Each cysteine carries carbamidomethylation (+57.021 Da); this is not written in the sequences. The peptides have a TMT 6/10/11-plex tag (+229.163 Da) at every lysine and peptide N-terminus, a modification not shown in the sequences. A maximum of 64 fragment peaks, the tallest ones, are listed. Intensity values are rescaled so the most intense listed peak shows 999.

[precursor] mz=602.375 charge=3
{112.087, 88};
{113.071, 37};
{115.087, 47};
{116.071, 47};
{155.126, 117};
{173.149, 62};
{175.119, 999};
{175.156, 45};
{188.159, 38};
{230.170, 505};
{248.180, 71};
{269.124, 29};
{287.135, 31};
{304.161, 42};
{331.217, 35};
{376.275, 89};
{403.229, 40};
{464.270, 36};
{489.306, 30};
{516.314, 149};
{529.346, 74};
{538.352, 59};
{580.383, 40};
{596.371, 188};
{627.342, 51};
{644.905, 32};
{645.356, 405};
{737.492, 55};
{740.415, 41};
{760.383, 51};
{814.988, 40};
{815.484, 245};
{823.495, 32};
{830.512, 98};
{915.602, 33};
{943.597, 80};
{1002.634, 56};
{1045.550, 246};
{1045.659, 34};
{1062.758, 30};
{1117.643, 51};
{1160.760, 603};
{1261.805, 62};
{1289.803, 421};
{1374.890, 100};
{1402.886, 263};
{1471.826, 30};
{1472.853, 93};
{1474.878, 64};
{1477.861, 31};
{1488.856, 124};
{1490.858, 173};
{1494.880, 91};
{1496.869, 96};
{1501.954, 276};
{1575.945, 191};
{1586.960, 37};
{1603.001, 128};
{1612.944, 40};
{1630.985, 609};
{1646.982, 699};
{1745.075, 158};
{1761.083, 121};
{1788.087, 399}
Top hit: TKKDEIVER (0.99)
Calculated mass: 1804.1027 Da
Matched intensity: 55%
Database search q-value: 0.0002
Neutral mass: 1804.103 Da
Stretches of unproven order: none
Annotated peaks:
{112.087, 88} (R-NH3 immonium);
{113.071, 37} (?);
{115.087, 47} (?);
{116.071, 47} (?);
{155.126, 117} (?);
{173.149, 62} (?);
{175.119, 999} (y1);
{175.156, 45} (?);
{188.159, 38} (?);
{230.170, 505} (intact tag);
{248.180, 71} (?);
{269.124, 29} (?);
{287.135, 31} (y2-NH3);
{304.161, 42} (y2);
{331.217, 35} (b1);
{376.275, 89} (?);
{403.229, 40} (y3);
{464.270, 36} (?);
{489.306, 30} (?);
{516.314, 149} (y4);
{529.346, 74} (?);
{538.352, 59} (?);
{580.383, 40} (?);
{596.371, 188} (precursor-H2O+++);
{627.342, 51} (y5-H2O);
{644.905, 32} (?);
{645.356, 405} (y5);
{737.492, 55} (?);
{740.415, 41} (?);
{760.383, 51} (y6);
{814.988, 40} (?);
{815.484, 245} (?);
{823.495, 32} (?);
{830.512, 98} (?);
{915.602, 33} (?);
{943.597, 80} (?);
{1002.634, 56} (?);
{1045.550, 246} (?);
{1045.659, 34} (?);
{1062.758, 30} (?);
{1117.643, 51} (y7);
{1160.760, 603} (b4);
{1261.805, 62} (a5);
{1289.803, 421} (b5);
{1374.890, 100} (a6);
{1402.886, 263} (b6);
{1471.826, 30} (?);
{1472.853, 93} (?);
{1474.878, 64} (?);
{1477.861, 31} (?);
{1488.856, 124} (?);
{1490.858, 173} (?);
{1494.880, 91} (?);
{1496.869, 96} (?);
{1501.954, 276} (b7);
{1575.945, 191} (?);
{1586.960, 37} (?);
{1603.001, 128} (a8);
{1612.944, 40} (?);
{1630.985, 609} (b8);
{1646.982, 699} (?);
{1745.075, 158} (?);
{1761.083, 121} (?);
{1788.087, 399} (?)

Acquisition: Taxonomy: Staphylococcus aureus. Conditions of this sample: tmt mix: ticagrelor doses and temperatures (2D thermal proteome profiling). The peptides come from proteins digested with trypsin. Recorded on Q Exactive.